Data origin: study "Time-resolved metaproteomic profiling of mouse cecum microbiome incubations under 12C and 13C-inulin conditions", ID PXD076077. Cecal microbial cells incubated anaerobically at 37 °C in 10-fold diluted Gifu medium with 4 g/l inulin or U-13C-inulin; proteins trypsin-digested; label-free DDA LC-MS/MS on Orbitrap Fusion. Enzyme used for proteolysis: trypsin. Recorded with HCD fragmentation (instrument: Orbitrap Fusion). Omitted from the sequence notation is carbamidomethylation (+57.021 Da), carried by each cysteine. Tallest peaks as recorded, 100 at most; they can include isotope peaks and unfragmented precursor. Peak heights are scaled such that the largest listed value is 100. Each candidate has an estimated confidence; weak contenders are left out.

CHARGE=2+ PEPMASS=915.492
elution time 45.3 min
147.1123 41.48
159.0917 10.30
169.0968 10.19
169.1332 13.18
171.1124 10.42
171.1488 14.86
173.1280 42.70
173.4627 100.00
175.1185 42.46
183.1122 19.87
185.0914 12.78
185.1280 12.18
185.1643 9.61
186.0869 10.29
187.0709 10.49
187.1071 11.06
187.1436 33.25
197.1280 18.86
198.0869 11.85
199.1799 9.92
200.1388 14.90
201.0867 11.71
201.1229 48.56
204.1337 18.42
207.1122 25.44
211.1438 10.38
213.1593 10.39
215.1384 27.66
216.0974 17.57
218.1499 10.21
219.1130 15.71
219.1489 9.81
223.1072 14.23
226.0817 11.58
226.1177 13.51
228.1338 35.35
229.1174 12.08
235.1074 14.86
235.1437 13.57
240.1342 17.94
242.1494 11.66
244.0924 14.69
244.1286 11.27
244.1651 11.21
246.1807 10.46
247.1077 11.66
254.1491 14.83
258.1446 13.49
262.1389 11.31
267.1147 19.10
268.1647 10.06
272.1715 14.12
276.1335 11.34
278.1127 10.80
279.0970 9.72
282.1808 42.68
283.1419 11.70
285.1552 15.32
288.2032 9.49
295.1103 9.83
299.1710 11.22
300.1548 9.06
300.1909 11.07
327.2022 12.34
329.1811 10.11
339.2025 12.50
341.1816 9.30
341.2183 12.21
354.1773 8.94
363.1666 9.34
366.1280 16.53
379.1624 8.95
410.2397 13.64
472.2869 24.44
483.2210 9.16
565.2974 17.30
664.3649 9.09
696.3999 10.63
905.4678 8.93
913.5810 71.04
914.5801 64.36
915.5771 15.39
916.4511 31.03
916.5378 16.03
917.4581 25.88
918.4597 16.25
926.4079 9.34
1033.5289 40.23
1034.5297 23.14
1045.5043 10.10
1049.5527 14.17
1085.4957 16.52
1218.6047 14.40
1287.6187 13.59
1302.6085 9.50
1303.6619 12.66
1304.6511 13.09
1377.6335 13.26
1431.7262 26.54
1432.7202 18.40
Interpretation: VTVVGAGNVGATCADVLVK (0.99)
Mods: only the fixed ones; Molecular formula: C78H136N22O26S; Share of listed intensity explained: 20%; Observed mass: 1828.969 Da
What each peak is:
mz,ion
147.11,y1
246.18,y2
905.47,y8
1033.53,y10
1303.66,y13
1431.73,y15
201.12,b2
300.19,b3
183.11,b2-H2O
282.18,b3-H2O
173.13,a2
1034.53,y10 M+1
1432.72,y15 M+1